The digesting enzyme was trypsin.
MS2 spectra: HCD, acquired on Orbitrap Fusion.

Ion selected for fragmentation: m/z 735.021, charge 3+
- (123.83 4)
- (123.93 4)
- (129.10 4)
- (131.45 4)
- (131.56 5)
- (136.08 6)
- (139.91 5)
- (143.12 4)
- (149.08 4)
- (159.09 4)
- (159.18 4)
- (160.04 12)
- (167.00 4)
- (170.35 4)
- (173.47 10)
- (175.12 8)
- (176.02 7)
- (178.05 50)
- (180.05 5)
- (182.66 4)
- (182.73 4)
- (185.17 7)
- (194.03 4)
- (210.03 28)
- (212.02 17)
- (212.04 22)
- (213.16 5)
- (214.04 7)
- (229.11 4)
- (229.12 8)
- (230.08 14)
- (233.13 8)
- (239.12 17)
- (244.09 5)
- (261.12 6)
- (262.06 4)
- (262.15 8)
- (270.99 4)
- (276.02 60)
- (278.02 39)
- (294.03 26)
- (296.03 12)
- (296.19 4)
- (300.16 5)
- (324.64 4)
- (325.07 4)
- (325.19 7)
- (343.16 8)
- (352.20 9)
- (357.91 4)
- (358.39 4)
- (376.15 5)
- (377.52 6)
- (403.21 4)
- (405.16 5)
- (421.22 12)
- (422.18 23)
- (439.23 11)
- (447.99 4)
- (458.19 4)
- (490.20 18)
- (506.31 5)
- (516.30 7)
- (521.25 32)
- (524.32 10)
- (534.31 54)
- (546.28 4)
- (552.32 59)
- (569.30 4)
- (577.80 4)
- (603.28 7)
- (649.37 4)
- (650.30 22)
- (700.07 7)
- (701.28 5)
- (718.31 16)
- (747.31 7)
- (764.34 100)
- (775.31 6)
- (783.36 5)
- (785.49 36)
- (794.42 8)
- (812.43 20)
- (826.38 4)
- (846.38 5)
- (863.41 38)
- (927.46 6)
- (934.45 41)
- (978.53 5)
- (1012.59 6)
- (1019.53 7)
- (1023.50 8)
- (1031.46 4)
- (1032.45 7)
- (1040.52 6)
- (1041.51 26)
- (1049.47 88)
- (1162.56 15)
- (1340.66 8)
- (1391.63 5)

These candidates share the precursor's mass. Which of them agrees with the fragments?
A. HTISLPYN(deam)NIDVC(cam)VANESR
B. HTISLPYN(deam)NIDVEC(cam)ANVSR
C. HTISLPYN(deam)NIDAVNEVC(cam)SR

Result: C, HTISLPYN(deam)NIDAVNEVC(cam)SR.

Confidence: fairly confident
Competing matches: HTISLPYNN(deam)IDAVNEVC(cam)SR (doubtful)
What each peak is for the first candidate:
| m/z | ion |
|---|---|
| 175.12 | y1 |
| 262.15 | y2 |
| 422.18 | y3 |
| 521.25 | y4 |
| 650.30 | y5 |
| 764.34 | y6 |
| 863.41 | y7 |
| 934.45 | y8 |
| 1049.47 | y9 |
| 1162.56 | y10 |
| 1391.63 | y12 |
| 826.38 | y14²⁺ |
| 239.12 | b2 |
| 352.20 | b3 |
| 439.23 | b4 |
| 552.32 | b5 |
| 649.37 | b6 |
| 325.19 | b6²⁺ |
| 812.43 | b7 |
| 927.46 | b8 |
| 1041.51 | b9 |
| 577.80 | b10²⁺ |
| 1340.66 | b12 |
| 405.16 | y3-NH3 |
| 747.31 | y6-NH3 |
| 846.38 | y7-NH3 |
| 1031.46 | y9-H2O |
| 1032.45 | y9-NH3 |
| 421.22 | b4-H2O |
| 534.31 | b5-H2O |
| 794.42 | b7-H2O |
| 1023.50 | b9-H2O |
| 524.32 | a5 |
| 229.12 | internal-ID |
| 230.08 | internal-N(deam)N |
| 233.13 | internal-PY-CO |
| 244.09 | internal-NE |
| 261.12 | internal-PY |
| 300.16 | internal-IDA |
| 343.16 | internal-N(deam)NI |
| 376.15 | internal-PYN(deam) |
| 458.19 | internal-N(deam)NID |
| 490.20 | internal-PYN(deam)N |
| 603.28 | internal-PYN(deam)NI |
| 718.31 | internal-PYN(deam)NID |
| 136.08 | Imm-Y |